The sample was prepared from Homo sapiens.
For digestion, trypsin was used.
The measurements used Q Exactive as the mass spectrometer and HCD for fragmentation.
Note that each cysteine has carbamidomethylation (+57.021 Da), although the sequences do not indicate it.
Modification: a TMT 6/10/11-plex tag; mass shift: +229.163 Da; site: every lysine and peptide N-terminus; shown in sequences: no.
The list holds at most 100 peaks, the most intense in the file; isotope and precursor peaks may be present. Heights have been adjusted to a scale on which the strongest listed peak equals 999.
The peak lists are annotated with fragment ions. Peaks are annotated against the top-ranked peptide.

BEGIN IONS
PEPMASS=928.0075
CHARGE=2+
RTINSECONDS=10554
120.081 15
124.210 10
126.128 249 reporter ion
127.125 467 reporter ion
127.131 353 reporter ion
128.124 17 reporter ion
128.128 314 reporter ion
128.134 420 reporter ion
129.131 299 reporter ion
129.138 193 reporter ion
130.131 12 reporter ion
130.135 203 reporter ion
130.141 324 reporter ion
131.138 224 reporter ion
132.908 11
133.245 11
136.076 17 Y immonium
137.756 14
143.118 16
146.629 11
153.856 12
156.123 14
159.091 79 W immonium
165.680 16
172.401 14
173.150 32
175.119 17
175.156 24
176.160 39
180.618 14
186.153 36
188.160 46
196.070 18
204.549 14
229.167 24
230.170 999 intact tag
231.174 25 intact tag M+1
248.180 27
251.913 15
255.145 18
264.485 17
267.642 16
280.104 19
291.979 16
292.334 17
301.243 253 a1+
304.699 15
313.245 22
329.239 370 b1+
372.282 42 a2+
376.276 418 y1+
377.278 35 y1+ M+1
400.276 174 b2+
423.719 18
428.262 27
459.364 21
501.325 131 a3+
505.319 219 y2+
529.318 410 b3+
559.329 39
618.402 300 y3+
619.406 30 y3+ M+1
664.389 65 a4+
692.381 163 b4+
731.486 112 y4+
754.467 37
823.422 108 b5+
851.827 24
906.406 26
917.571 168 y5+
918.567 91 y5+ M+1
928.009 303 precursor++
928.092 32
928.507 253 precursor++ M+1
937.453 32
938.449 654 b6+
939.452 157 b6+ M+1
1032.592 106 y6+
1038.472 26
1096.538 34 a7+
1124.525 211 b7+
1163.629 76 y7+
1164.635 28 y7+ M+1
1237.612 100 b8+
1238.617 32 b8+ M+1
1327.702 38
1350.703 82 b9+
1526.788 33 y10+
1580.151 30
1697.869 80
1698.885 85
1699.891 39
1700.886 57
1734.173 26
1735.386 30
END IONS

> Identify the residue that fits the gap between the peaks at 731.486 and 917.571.
The step is 186.085; tryptophan (W) has residue mass 186.079 and matches it.

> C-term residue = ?
Lysine [K].

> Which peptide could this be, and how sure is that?
VAEYMDWILEK
Reliability: very strong, 99%

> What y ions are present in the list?
y1, y2, y3, y4, y5, y6, y7 and y10.

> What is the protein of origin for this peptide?
Plasma kallikrein (KLKB1, P03952), residues 614 to 624.